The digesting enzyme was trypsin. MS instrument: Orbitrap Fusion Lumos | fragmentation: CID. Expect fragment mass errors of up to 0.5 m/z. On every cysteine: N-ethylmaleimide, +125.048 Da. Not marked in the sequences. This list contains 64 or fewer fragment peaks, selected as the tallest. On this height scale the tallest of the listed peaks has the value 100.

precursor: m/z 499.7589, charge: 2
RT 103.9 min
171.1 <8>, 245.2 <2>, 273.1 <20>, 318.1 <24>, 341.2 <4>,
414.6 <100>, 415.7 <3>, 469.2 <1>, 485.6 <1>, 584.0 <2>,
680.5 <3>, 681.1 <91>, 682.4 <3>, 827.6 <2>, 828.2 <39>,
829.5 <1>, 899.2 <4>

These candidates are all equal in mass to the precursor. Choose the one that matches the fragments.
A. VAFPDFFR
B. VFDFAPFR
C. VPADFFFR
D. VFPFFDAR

Option: A; peptide: VAFPDFFR.

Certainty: high
Marked peaks: 469.2 y3, 584.0 y4, 681.1 y5, 341.2 y5++, 828.2 y6, 414.6 y6++, 899.2 y7, 171.1 b2, 318.1 b3